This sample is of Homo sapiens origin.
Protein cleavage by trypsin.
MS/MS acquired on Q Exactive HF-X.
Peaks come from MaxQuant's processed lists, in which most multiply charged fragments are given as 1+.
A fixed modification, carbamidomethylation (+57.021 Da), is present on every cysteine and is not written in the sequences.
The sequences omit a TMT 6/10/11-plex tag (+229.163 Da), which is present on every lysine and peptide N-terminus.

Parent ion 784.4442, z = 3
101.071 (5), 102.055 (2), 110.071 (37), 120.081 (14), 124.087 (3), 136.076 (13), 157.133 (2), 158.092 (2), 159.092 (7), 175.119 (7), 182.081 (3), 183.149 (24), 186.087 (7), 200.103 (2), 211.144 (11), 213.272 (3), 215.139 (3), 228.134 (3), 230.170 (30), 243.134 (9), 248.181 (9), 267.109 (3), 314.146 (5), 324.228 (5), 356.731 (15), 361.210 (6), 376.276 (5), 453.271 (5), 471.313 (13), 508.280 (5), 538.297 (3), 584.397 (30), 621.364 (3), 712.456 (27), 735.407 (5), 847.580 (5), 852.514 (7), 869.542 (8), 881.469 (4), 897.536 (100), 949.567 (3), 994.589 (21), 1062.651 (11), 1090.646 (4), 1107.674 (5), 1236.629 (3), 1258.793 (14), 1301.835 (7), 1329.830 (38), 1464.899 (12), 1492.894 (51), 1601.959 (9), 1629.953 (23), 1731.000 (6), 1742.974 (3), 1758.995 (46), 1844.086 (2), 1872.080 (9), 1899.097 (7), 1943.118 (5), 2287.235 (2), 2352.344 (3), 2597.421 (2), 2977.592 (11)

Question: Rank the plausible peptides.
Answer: FIKPLSNAYHELAQVY
Probability correct: 0.99

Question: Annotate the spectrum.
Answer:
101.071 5 Q immonium
102.055 2 E immonium
110.071 37 H immonium
120.081 14 F immonium
124.087 3 unknown
136.076 13 Y immonium
157.133 2 unknown
158.092 2 unknown
159.092 7 unknown
175.119 7 unknown
182.081 3 y1
183.149 24 unknown
186.087 7 unknown
200.103 2 unknown
211.144 11 unknown
213.272 3 unknown
215.139 3 unknown
228.134 3 unknown
230.170 30 cleaved tag
243.134 9 unknown
248.181 9 unknown
267.109 3 unknown
314.146 5 unknown
324.228 5 unknown
356.731 15 unknown
361.210 6 unknown
376.276 5 unknown
453.271 5 unknown
471.313 13 unknown
508.280 5 unknown
538.297 3 unknown
584.397 30 unknown
621.364 3 unknown
712.456 27 unknown
735.407 5 unknown
847.580 5 b3
852.514 7 unknown
869.542 8 unknown
881.469 4 unknown
897.536 100 unknown
949.567 3 unknown
994.589 21 unknown
1062.651 11 unknown
1090.646 4 unknown
1107.674 5 unknown
1236.629 3 unknown
1258.793 14 b7
1301.835 7 a8
1329.830 38 b8
1464.899 12 a9
1492.894 51 b9
1601.959 9 a10
1629.953 23 b10
1731.000 6 a11
1742.974 3 unknown
1758.995 46 b11
1844.086 2 a12
1872.080 9 b12
1899.097 7 unknown
1943.118 5 b13
2287.235 2 unknown
2352.344 3 unknown
2597.421 2 unknown
2977.592 11 unknown

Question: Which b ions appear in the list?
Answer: b3, b7, b8, b9, b10, b11, b12 and b13.

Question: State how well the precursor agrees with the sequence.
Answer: That is an error of +0.7 ppm, since the calculated m/z is 784.4436.

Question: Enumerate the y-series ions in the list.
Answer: y1.